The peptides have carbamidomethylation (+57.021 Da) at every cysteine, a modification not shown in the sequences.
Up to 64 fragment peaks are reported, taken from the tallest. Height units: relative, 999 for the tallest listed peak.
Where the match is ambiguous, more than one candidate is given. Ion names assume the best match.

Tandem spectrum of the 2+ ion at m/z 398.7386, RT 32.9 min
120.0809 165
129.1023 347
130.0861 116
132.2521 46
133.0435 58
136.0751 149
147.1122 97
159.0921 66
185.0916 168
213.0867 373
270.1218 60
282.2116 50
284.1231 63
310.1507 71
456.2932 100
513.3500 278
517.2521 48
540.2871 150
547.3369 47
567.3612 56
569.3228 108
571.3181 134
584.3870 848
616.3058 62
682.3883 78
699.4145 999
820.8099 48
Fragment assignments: y1 +K at 147.1122 | y4 +PRI at 513.3500 | y5 +A at 584.3870 | y6 +D at 699.4145 | b2 +PD at 213.0867 | b3 +A at 284.1231 | y1-H2O at 129.1023 | y1-NH3 at 130.0861 | y5-NH3 at 567.3612 | y6-NH3 at 682.3883 | a2 at 185.0916
Interpretation: PDAPRIK
How sure: confident, 98%
Other contenders: none
Modifications: none | Elemental formula: C35H61N11O10 | Mass error: +3.0 ppm | Cleavages seen: 4 of 6 | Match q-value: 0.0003 | Measured neutral mass: 795.463 Da | Order taken from the database: P4-I6

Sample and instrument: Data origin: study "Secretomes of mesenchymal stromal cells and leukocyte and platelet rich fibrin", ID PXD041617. Biological source: Homo sapiens. The proteins had been digested by trypsin. Instrument: LTQ Orbitrap Elite; fragmentation: HCD.